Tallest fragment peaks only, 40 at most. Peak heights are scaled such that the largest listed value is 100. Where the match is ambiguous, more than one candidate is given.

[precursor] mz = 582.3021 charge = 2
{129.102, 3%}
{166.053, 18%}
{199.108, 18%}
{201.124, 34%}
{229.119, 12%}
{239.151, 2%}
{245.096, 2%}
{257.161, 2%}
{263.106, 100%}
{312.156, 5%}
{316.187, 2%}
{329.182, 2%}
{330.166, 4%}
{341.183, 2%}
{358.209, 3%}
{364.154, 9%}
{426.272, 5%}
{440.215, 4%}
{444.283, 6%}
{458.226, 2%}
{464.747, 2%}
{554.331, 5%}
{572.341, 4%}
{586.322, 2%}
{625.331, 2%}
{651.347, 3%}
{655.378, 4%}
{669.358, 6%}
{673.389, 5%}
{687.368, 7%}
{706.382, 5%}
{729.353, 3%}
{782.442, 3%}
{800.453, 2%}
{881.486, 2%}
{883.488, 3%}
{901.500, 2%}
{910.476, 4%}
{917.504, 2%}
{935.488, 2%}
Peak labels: 166.053 [y1] | 199.108 [y2-CH4SO] | 201.124 [a2] | 229.119 [b2] | 245.096 [y2-H2O] | 257.161 [int. QK] | 263.106 [y2] | 312.156 [b3-H2O] | 316.187 [int. TIT] | 330.166 [b3] | 358.209 [int. TQK] | 364.154 [y3] | 440.215 [b4-H2O] | 444.283 [int. KTIT] | 458.226 [b4] | 586.322 [b5] | 669.358 [b6-H2O] | 687.368 [b6] | 706.382 [y6] | 782.442 [b7-H2O] | 800.453 [b7] | 883.488 [b8-H2O] | 901.500 [b8] | 935.488 [y8]
Best match: DLTQKTITPM(ox), near certain, 99%
Elemental formula: C49H86N12O18S
Calculated mass: 1162.5904 Da
Mass error: -0.6 ppm
Share of listed intensity explained: 83%
Cleavages seen: 8 of 9
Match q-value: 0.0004
Organism: Caenorhabditis elegans
Neutral mass: 1162.590 Da
Cleavage: one end was not made by the enzyme
Order taken from the database: D1-L2

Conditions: Sample from Caenorhabditis elegans. Conditions of this sample: strain: syp-4::ha(ie29); gfp::cosa-1(meIs8); genotype: HA-tagged SYP-4, GFP-tagged COSA-1; material: meiotic nuclei from germline; time: young adult (48 hours after L1); medium: peptone-enriched nematode growth medium with E. coli OP50; treatment: bait: anti-HA antibody (SYP-4::HA); extract: anti-HA immunoprecipitation, in-gel digestion. Proteins were cut into peptides with chymotrypsin.